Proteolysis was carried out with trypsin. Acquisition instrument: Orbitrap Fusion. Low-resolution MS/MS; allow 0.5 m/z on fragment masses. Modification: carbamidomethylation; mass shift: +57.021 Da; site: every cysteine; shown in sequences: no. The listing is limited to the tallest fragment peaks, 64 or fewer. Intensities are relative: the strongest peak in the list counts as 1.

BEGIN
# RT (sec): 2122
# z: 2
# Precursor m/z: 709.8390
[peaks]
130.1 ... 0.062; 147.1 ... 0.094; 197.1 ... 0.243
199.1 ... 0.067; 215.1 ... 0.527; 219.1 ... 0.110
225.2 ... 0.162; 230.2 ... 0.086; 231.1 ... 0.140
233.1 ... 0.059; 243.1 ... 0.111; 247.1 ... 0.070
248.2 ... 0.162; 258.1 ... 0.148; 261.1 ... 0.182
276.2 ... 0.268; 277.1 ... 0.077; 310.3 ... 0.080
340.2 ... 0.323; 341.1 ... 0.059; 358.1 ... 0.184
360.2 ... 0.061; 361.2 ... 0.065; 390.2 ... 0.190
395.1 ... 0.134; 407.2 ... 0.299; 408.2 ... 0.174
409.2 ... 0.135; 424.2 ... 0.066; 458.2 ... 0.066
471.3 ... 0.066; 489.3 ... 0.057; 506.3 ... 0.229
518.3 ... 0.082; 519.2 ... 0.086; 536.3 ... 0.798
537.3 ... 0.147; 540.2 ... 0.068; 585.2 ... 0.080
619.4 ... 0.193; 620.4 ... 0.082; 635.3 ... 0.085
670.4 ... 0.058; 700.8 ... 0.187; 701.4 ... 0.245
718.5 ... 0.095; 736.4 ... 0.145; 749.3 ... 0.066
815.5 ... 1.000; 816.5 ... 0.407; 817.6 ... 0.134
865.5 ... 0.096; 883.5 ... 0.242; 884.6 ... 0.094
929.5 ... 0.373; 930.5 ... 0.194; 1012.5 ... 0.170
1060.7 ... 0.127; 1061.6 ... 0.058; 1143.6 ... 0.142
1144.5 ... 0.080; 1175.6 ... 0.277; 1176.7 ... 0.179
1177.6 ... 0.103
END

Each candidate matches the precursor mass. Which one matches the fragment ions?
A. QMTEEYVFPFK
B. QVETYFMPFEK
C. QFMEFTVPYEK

C

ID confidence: secure, 99%
Fragment matches: 147.1 is y1+, 536.3 is y4+, 635.3 is y5+, 736.4 is y6+, 883.5 is y7+, 1012.5 is y8+, 407.2 is b3+, 130.1 is y1-NH3+, 390.2 is b3-NH3+, 519.2 is b4-NH3+, 248.2 is a2+, 258.1 is b2-H2O+ or y2-H2O+, 276.2 is y2+ or b2+, 518.3 is y4-H2O+ or b4-H2O+, 865.5 is b7-H2O+ or y7-H2O+, 1143.6 is y9+ or b9+, 700.8 is precursor-H2O++, 537.3 is y4+ isotope, 884.6 is y7+ isotope